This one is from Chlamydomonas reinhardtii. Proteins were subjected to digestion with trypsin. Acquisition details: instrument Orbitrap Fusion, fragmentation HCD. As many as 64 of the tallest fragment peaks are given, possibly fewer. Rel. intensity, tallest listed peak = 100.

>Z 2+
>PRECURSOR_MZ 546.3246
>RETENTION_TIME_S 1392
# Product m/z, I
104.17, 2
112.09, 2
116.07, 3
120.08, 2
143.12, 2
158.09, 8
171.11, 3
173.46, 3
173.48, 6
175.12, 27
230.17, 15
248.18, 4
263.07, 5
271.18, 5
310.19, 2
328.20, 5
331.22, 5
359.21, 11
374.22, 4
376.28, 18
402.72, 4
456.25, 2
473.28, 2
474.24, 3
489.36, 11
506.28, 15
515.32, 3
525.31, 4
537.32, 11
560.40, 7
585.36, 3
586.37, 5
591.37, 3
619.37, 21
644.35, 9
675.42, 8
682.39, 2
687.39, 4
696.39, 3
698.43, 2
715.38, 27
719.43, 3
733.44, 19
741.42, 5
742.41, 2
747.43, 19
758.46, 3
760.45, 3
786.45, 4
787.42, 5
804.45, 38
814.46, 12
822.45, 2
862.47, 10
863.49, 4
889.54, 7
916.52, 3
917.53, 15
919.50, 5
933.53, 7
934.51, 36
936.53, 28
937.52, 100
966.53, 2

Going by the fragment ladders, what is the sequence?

From precursor m/z 546.3246 and charge 2+, the neutral mass comes to 1090.635 Da.

y series, read from the C-terminus, starting from water plus a proton (19.018):
y1 175.12: +156.10 = R
y 473.28: +298.16 = a gap of unknown composition
y 586.37: +113.09 = L/I
y 733.44: +147.07 = F
From the final y ion to the full peptide (MH+): 358.20 = E with the terminal +229.16

b series | from N-terminus | start H+ (1.007):
b1 359.21: +358.20 = E with the terminal +229.16
b2 506.28: +147.07 = F
b3 619.37: +113.09 = L/I
b4 747.43: +128.06 = Q
b5 804.45: +57.02 = G
b6 917.53: +113.08 = L/I
End of the b ladder to MH+ - H2O: 156.10 = R

The peptide comes out as [+229.1629]-EFLQGLR, calculated mass 1090.634 Da. The mass differences alone cannot distinguish L from I.

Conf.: 99%
Fragment matches:
y1 175.12
y4 473.28
y5 586.37
y6 733.44
b1 359.21
b2 506.28
b3 619.37
b4 747.43
b5 804.45
b6 917.53
y1-NH3 158.09
y2-NH3 271.18
y3-NH3 328.20
y4-NH3 456.25
b5-NH3 787.42
a1 331.22
a3 591.37
a4 719.43
a6 889.54
parent-H2O++ 537.32
immonium R-NH3 112.09
immonium F 120.08
whole tag 230.17